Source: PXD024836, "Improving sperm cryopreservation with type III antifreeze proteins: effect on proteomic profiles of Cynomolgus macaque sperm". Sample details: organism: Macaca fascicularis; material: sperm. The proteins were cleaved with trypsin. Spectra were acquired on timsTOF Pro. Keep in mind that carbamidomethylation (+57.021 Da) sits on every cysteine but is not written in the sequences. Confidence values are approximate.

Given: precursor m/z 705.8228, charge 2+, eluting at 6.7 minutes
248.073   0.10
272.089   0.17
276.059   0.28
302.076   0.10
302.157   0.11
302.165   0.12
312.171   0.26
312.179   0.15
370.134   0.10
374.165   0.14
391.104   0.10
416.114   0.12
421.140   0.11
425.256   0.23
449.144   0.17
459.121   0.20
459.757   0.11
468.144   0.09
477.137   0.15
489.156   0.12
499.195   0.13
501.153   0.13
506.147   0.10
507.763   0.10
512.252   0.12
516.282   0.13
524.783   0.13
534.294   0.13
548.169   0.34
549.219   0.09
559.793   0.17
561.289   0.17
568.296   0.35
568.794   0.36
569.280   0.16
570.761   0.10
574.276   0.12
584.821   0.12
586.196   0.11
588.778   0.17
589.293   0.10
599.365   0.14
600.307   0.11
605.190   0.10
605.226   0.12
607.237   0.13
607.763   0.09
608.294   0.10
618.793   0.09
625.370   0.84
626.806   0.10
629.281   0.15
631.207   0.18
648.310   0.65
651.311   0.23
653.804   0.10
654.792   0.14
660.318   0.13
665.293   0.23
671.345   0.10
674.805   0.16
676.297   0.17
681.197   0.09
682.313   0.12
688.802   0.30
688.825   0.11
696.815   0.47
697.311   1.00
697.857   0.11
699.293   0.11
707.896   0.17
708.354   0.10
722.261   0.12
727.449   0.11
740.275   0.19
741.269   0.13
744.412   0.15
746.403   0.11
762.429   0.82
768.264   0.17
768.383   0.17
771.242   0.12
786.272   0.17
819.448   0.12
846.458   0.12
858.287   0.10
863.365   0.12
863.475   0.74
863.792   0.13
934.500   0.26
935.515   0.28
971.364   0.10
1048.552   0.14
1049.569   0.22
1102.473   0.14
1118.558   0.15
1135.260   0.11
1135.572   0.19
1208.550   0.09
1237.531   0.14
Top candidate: DCSNATHSLLHR - very strong
Theoretical neutral mass: 1409.6470 Da
Intensity explained: 46%
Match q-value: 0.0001
Order not shown by the fragments: S8-L9, H11-R12
Ion assignments:
mz,ion
276.06,b2
312.18,y2
374.17,SNAT internal
425.26,y3
459.12,b4-H2O
477.14,b4
524.78,y9(2+)
548.17,b5
568.30,y10(2+)
568.79,y10(2+) 13C
625.37,y5
631.21,b6-H2O
648.31,y11(2+)
696.82,parent-H2O(2+)
697.31,parent-NH3(2+)
744.41,y6-H2O
762.43,y6
768.26,b7-H2O
786.27,b7
846.46,y7-NH3
863.48,y7
934.50,y8
1048.55,y9
1118.56,y10-NH3
1135.57,y10